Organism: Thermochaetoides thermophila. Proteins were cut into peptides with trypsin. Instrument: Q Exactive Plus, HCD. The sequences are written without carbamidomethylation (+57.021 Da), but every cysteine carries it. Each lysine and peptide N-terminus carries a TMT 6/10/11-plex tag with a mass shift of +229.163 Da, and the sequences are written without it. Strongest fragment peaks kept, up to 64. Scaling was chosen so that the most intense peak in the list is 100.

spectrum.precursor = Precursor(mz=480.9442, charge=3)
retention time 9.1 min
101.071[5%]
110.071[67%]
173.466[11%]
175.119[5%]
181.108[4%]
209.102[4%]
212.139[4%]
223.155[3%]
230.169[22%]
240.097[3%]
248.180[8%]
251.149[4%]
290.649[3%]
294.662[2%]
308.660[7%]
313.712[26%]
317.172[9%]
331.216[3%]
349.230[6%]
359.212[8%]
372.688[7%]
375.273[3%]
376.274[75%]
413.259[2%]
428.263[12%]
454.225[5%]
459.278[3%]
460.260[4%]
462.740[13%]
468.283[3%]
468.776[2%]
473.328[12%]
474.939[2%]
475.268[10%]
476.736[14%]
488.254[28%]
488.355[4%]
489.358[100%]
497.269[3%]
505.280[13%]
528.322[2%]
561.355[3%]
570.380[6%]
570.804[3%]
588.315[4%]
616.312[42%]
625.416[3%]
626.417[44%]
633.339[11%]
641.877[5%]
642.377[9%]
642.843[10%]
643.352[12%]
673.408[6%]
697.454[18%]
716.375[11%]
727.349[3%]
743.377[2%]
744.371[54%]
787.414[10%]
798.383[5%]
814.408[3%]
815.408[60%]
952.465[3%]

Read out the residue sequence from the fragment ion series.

Precursor record: m/z 480.9442 | charge 3+ | neutral mass 1439.811 Da.

y ladder as read from the C-terminus, with water plus a proton (19.018) as the base:
y1 376.274: +357.256 = K(+229.16)
y2 489.358: +113.084 = L/I
y3 626.417: +137.059 = H
y4 697.454: +71.037 = A
Last y ion to whole peptide (MH+): 743.36 = a gap of unknown composition

b series read N-terminus first; origin at a proton (1.007):
b1 359.212: +358.205 = E with the terminal +229.16
b2 488.254: +129.042 = E
b3 616.312: +128.058 = Q
b4 744.371: +128.059 = Q
b5 815.408: +71.037 = A
b6 952.465: +137.057 = H
Last b ion to whole peptide (MH+, less water): 470.34 = maybe K(+229.16) + L/I; order not shown

The peptide in the match is EEQQAHLK, at 1439.814 Da by calculation. The ladders do not distinguish L from I.

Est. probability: 99%
Assignments: 101.071: immonium Q | 110.071: immonium H | 181.108: int AH-CO | 209.102: int AH | 223.155: int HL-CO | 230.169: whole tag | 251.149: int HL | 313.712: y3^2 | 331.216: a1 | 349.230: y4^2 | 359.212: b1 | 376.274: y1 | 413.259: y5^2 | 460.260: a2 | 468.776: y6-NH3^2 | 474.939: prec-H2O^3 | 475.268: prec-NH3^3 | 476.736: b6^2 | 488.254: b2 | 489.358: y2 | 588.315: a3 | 616.312: b3 | 626.417: y3 | 697.454: y4 | 716.375: a4 | 727.349: b4-NH3 | 744.371: b4 | 787.414: a5 | 798.383: b5-NH3 | 815.408: b5 | 952.465: b6